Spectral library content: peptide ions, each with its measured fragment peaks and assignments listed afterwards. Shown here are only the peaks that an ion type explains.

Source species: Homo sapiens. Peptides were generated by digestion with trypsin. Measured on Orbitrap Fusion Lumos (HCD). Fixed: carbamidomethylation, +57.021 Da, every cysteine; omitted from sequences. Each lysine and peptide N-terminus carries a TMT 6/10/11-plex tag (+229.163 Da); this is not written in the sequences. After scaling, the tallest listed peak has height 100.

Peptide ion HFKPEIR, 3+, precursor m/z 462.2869
110.0712 [15] [immonium H]
120.0808 [14] [immonium F]
158.0925 [13] [y1-NH3]
175.1190 [69] [y1]
184.1182 [6] [b1^2]
199.1075 [7] [int PE-CO]
227.1032 [15] [int PE]
230.1705 [100] [whole tag]
271.1770 [12] [y2-NH3]
288.2035 [95] [y2]
339.2354 [10] [a1]
367.2303 [33] [b1]
436.2822 [62] [b3^2]
497.2720 [10] [y4-NH3]
505.3334 [12] [int FK]
509.8165 [22] [y6^2]
514.2986 [38] [b2]
549.3294 [63] [b5^2]
584.3569 [6] [int KPE]
731.4284 [8] [int FKPE]
1018.6235 [13] [y6]
Probability: 0.99

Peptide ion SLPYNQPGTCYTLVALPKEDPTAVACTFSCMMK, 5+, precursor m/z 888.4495
120.0804 [16] [immonium F]
133.0425 [6] [immonium C(cam)]
136.0754 [8] [immonium Y]
230.1697 [16] [whole tag]
256.1284 [5] [int PGT]
262.0842 [4] [int TC]
317.2042 [6] [b1]
376.2761 [52] [y1]
416.1602 [6] [int PGTC]
430.2867 [61] [b2]
507.3165 [60] [y2]
638.3577 [38] [y3]
662.4042 [5] [a4]
680.2740 [6] [int PGTCYT]
690.4034 [32] [b4]
699.3888 [26] [int PKED]
798.3883 [32] [y4]
804.4454 [31] [b5]
885.4214 [49] [y5]
897.4905 [6] [int PKEDPT]
904.5056 [14] [a6]
915.4803 [6] [b6-NH3]
932.5042 [100] [b6]
1032.4897 [16] [y6]
1133.5367 [9] [y7]
1170.5988 [5] [b9-NH3]
1187.6240 [8] [b9]
1216.0924 [9] [y17^2]
1216.5974 [14] [y17^2 M+1]
1293.5723 [7] [y8]
1308.1567 [6] [y19^2]
1364.6053 [7] [y9]
Probability: 0.99

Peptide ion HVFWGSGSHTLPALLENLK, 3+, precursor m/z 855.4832
110.0709 [80] [immonium H]
120.0804 [21] [immonium F]
141.1021 [9] [int PA-CO]
169.0963 [12] [int PA]
221.1028 [16] [int HT-H2O]
230.1696 [100] [whole tag]
239.1145 [8] [int HT]
244.0931 [8] [int EN]
282.1803 [20] [int LPA]
367.2282 [32] [b1]
376.2758 [56] [y1]
466.2989 [26] [b2]
489.3591 [25] [y2]
603.3991 [33] [y3]
603.8026 [17] [b9-H2O^2]
612.8134 [23] [b9^2]
613.3630 [23] [b3]
654.3274 [52] [b10-H2O^2]
654.8300 [65] [b10-H2O^2 M+1]
663.3307 [15] [b10^2]
732.4442 [41] [y4]
799.4476 [12] [b4]
845.5294 [33] [y5]
958.6130 [13] [y6]
959.6169 [14] [y6 M+1]
1000.5134 [16] [b7]
1029.6388 [14] [y7]
1059.5621 [14] [a8]
1069.5366 [24] [b8-H2O]
1087.5455 [42] [b8]
1126.6993 [80] [y8]
1127.7015 [87] [y8 M+1]
1307.6621 [10] [b10-H2O]
Probability: 0.99

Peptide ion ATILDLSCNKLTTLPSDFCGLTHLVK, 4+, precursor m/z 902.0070
110.0710 [24] [immonium H]
120.0806 [26] [immonium F]
230.1700 [42] [whole tag]
239.1134 [8] [int TH]
300.1191 [12] [int PSD]
301.2083 [10] [b1]
363.2479 [30] [y4^2]
376.2760 [55] [y1]
402.2550 [8] [b2]
413.7712 [15] [y5^2]
447.1886 [8] [int PSDF]
475.3448 [100] [y2]
498.8224 [11] [y7^2]
515.3415 [13] [b3]
588.4296 [72] [y3]
628.4223 [8] [b4]
652.3738 [22] [y9^2]
725.4865 [50] [y4]
743.4492 [42] [b5]
787.9570 [27] [b10^2]
788.4563 [30] [b10^2 M+1]
801.9327 [19] [y12^2]
826.5350 [41] [y5]
844.4921 [27] [b11^2]
856.5318 [17] [b6]
895.0219 [27] [b12^2]
897.5029 [15] [parent-H2O^4]
897.7557 [33] [parent-NH3^4]
898.0006 [38] [parent-NH3^4 M+1]
936.5407 [24] [b13-H2O^2]
937.0242 [11] [b13-NH3^2]
943.5521 [12] [b7]
945.5425 [39] [b13^2]
954.8559 [11] [y21^3]
959.5112 [13] [y15^2]
993.0771 [27] [b14-H2O^2]
996.6321 [17] [y7]
1002.0829 [75] [b14^2]
1006.5325 [13] [b23^3]
1151.6353 [52] [b17^2]
1333.6949 [16] [b20^2]
1431.7664 [11] [y21^2]
1602.8591 [10] [y12]
Probability: 0.99